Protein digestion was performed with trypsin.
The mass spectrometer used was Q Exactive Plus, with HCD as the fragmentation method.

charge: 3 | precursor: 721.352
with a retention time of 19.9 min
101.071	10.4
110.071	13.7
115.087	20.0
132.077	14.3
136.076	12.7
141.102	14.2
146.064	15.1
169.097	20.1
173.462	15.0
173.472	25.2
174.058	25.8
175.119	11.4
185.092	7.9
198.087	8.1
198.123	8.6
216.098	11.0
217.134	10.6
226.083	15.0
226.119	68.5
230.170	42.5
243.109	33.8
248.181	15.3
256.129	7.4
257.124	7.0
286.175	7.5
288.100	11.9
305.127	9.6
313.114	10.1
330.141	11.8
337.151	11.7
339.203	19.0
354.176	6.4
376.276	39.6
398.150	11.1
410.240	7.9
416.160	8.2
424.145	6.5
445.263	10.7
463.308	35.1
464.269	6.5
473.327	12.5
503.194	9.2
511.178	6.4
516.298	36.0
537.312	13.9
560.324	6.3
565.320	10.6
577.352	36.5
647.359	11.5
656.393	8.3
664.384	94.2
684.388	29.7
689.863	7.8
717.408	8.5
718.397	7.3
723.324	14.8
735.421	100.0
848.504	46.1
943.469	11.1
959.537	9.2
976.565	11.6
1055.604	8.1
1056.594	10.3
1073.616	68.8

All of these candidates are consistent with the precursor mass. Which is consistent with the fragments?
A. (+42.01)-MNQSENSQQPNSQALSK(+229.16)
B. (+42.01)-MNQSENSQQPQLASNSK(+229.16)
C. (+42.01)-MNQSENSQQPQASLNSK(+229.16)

(+42.01)-MNQSENSQQPQLASNSK(+229.16), candidate B. How many b and y ions match? 9 for A, 13 for B and 11 for C.

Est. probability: 0.99
Annotation: imm(Q) = 101.071 | a1 = 146.064 | b1 = 174.058 | internal QS-H2O = 198.087 | internal QP-CO = 198.123 | internal QS = 216.098 | internal QP = 226.119 | intact tag = 230.170 | internal NQ = 243.109 | internal QQ = 257.124 | b2 = 288.100 | internal NQS = 330.141 | internal PQL = 339.203 | internal QQP = 354.176 | y1 = 376.276 | b3-H2O = 398.150 | internal PQLA = 410.240 | b3 = 416.160 | y2 = 463.308 | b4 = 503.194 | y8^2 = 537.312 | y3-NH3 = 560.324 | y3 = 577.352 | y4-NH3 = 647.359 | y4 = 664.384 | y5-H2O = 717.408 | y5-NH3 = 718.397 | y5 = 735.421 | y6 = 848.504 | y7-NH3 = 959.537 | y7 = 976.565 | y8-H2O = 1055.604 | y8-NH3 = 1056.594 | y8 = 1073.616